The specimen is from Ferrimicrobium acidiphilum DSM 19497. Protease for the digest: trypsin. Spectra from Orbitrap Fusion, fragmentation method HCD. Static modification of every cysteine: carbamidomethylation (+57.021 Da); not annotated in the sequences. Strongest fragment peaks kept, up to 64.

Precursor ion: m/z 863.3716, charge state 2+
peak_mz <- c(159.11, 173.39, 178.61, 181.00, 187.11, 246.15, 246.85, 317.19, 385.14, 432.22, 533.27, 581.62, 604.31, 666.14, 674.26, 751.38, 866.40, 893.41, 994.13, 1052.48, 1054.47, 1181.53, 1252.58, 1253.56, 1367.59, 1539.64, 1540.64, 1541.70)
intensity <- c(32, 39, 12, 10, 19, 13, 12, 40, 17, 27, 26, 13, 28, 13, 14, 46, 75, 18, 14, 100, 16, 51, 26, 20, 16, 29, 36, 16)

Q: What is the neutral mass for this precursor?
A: 1724.729 Da; that is (m/z − 1.00728) times 2.

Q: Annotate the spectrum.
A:
* 246.15 = y2
* 317.19 = y3
* 432.22 = y4
* 533.27 = y5
* 604.31 = y6
* 751.38 = y7
* 866.40 = y8
* 1052.48 = y9
* 1181.53 = y10
* 1252.58 = y11
* 1367.59 = y12
* 1539.64 = y14
* 187.11 = b2
* 674.26 = b7
* 159.11 = a2
* 1540.64 = y14 13C

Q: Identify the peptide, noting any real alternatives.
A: SVGDDAEWDFATN(+0.98)AAR 99%

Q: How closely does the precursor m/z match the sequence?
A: Using the theoretical m/z of 863.3712, one obtains an error of +0.5 ppm.

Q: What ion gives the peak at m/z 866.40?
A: Assignment for m/z 866.40: y8, i.e. the last 8 residues (DFATNAAR), charge 1+.

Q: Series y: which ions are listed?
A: y2, y3, y4, y5, y6, y7, y8, y9, y10, y11, y12 and y14.

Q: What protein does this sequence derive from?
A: Threonine--tRNA ligase (thrZ, A0A0D8FXE8), residues 428 to 443.